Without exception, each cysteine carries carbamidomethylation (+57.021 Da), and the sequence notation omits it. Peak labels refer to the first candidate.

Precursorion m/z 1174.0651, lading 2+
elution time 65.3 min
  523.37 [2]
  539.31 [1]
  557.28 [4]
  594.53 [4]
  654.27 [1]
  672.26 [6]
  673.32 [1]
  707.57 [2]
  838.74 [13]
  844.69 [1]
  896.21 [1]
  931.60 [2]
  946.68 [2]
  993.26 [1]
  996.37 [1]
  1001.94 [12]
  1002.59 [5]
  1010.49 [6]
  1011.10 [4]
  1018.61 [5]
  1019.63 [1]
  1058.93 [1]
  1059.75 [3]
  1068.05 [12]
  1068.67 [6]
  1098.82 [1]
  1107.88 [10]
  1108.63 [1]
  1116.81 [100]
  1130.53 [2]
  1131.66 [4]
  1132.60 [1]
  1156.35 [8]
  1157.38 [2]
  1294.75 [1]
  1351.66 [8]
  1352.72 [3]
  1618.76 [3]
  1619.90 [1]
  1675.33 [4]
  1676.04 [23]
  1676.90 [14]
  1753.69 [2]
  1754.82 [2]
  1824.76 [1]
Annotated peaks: y4 (523.37) | y5 +A (594.53) | y8 +SHI (931.60) | y9 +S (1018.61) | y10 +L (1131.66) | y12 +GY (1351.66) | y15 +PGL (1618.76) | y16 +G (1676.04) | y16++ (838.74) | y20++ (1068.05) | y21++ +P (1116.81) | b5 (557.28) | b6 +D (672.26) | b17 (1753.69) | y21-H2O++ (1107.88) | y19-H2O++ or y19-NH3++ (1001.94) | b6 isotope (673.32) | y9 isotope (1019.63) | y10 isotope (1132.60) | y12 isotope (1352.72) | y15 isotope (1619.90) | y16 isotope (1676.90) | b17 isotope (1754.82)
Possible sequences:
#1 DPDQTDGPGLGYLSSHIANVER(+6), near certain
Modifications: a heavy SILAC label on R22 | Precursor error: -1.1 ppm | Cleavages seen: 11 of 21 | Protein match: Gelsolin (Gsn, P13020) | Taxon: Mus musculus | Measured neutral mass: 2346.116 Da

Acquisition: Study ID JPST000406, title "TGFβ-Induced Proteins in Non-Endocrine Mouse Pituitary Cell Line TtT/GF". Sample: Mus musculus. Sample details: strain: TtT/GF; material: cultured cells; silac mix: vehicle (light) and SB431542 TGFβ receptor I inhibitor (heavy); fraction: fraction 2. The digestion used trypsin. The instrument used was LTQ Orbitrap. Expect fragment mass errors of up to 0.5 m/z.